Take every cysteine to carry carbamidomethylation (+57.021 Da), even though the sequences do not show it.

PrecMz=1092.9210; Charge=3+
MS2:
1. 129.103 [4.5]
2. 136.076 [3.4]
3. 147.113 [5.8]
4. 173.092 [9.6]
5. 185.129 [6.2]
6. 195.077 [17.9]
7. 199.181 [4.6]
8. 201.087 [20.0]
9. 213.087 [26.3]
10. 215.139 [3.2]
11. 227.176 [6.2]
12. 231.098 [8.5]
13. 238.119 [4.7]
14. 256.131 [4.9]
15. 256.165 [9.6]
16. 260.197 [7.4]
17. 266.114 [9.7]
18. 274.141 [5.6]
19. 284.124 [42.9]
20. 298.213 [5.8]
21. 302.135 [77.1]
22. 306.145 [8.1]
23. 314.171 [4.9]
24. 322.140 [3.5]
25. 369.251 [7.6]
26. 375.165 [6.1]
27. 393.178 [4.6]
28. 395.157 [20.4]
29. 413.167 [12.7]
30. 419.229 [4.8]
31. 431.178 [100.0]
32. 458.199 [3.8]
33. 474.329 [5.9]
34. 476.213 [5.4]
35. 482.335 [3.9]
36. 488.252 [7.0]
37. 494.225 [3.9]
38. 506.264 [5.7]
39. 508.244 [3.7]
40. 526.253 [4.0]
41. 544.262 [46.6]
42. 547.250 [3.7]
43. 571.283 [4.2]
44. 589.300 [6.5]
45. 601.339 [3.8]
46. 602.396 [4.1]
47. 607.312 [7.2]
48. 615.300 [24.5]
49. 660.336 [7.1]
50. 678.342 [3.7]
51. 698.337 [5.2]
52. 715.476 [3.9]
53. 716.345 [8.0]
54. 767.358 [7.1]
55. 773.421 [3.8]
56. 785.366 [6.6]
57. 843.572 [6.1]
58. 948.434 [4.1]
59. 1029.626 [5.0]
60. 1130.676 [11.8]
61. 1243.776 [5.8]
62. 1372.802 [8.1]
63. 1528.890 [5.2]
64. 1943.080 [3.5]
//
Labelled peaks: 147.113 = y1, 260.197 = y2, 474.329 = y4, 602.396 = y5, 715.476 = y6, 843.572 = y7, 1029.626 = y9, 1130.676 = y10, 1243.776 = y11, 1372.802 = y12, 1528.890 = y14, 1943.080 = y18, 231.098 = b2, 302.135 = b3, 431.178 = b4, 544.262 = b5, 615.300 = b6, 716.345 = b7, 129.103 = y1-H2O, 213.087 = b2-H2O, 284.124 = b3-H2O, 413.167 = b4-H2O, 526.253 = b5-H2O, 698.337 = b7-H2O, 785.366 = b8-H2O, 948.434 = b9-H2O, 274.141 = a3, 173.092 = int(TA), 185.129 = int(LA), 199.181 = int(LI-CO), 201.087 = int(AE), 215.139 = int(IT), 227.176 = int(LI), 256.165 = int(AAL), 298.213 = int(ALI), 306.145 = int(YAA), 314.171 = int(AEL), 322.140 = int(SYA), 369.251 = int(AALI), 393.178 = int(SYAA), 419.229 = int(YAAL), 136.076 = Y immonium
Peptide call: [Acetyl]-STAELATSYAALILADDGVEITADKIQTIIK, probability 0.99
Formula: C145H242N34O51
Monoisotopic mass: 3275.7388 Da
Precursor error: +0.7 ppm
Intensity explained: 79%
Bonds covered: 18 of 30
Source protein: Large ribosomal subunit protein P1 (NCU08960, Q7S796)
Position in protein: 2-32
Precursor neutral mass: 3275.741 Da

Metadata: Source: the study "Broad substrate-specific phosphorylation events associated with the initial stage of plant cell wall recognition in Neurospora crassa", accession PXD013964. This one is from Neurospora crassa. The sample: strain: FGSC 2489; genotype: wild type; medium: Vogel's salts, pre-grown on 2% sucrose; treatment: D-galacturonic acid + L-rhamnose; dose: 1 mM each; time: 2 minute. Digestion enzyme: trypsin. Data were collected on Q Exactive.